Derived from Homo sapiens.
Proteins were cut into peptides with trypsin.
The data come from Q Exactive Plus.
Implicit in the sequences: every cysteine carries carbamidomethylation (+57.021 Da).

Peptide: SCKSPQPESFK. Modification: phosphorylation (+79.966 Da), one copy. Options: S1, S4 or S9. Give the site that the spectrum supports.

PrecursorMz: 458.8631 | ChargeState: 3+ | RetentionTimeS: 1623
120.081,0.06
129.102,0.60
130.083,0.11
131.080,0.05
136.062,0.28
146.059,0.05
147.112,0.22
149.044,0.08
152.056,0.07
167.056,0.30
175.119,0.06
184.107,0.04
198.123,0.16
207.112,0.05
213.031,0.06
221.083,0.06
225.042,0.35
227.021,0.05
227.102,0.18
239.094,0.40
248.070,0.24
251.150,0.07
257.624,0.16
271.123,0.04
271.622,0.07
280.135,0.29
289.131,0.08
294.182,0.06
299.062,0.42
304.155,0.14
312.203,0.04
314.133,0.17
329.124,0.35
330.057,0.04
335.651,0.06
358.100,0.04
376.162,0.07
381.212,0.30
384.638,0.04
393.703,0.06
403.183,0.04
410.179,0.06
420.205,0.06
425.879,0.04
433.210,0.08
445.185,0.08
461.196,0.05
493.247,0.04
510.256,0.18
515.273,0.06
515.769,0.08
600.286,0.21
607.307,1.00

The fragment evidence, b2 at 248.070 and b3 at 376.162, agrees with S4 but not with S1. Supporting ion data: y3 at 381.212, y4 at 510.256 and y5 at 607.307. Fit: S4, not S9. SCKS[Phospho]PQPESFK, modified at S4.

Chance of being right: 99%
Fragment assignments: y1 147.112, y2 294.182, y3 381.212, y4 510.256, y5 607.307, y5++ 304.155, b2 248.070, b3 376.162, b6++ 384.638, y1-H2O 129.102, y9-H3PO4++ 515.273, b4-H3PO4 445.185, b5-H3PO4++ 271.622, b6-H3PO4++ 335.651, int. PES 314.133, immonium F 120.081